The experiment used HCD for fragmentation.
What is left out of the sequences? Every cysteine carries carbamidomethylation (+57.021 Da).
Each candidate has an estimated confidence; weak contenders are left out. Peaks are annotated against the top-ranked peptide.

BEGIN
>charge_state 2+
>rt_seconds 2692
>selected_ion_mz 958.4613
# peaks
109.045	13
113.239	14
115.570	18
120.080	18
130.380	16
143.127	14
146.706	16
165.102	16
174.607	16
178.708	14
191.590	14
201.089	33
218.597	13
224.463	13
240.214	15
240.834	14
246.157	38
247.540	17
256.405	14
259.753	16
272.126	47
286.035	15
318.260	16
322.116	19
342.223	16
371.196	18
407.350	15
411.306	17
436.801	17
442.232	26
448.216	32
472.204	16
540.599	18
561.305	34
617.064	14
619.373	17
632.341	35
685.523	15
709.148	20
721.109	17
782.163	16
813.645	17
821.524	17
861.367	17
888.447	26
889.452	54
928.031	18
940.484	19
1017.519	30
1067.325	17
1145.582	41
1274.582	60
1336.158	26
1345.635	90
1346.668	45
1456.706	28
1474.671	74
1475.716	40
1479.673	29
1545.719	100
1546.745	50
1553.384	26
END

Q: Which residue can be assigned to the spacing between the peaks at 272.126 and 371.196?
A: With a residue mass of 99.068, valine (V) matches the gap of 99.070.

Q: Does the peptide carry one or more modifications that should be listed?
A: Nope.

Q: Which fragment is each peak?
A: 1545.719 = y15, 1345.635 = y13, 1474.671 = y14, 1274.582 = y12, 889.452 = y9, 272.126 = b3, 246.157 = y2, 632.341 = y6, 561.305 = y5, 201.089 = b2, 448.216 = y4, 442.232 = b5, 371.196 = b4

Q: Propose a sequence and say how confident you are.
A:
* EAAVAEAEQQGEAALSDAR (confidence 98%)

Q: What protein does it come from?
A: Keratin, type II cuticular Hb5 (KRT85, P78386), residues 364 to 382.

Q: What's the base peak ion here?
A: It is y15 at m/z 1545.719: the last 15 residues (AEAEQQGEAALSDAR), charge 1+.

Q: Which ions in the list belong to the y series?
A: y2, y4, y5, y6, y9, y12, y13, y14 and y15.

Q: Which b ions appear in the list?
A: b2, b3, b4 and b5.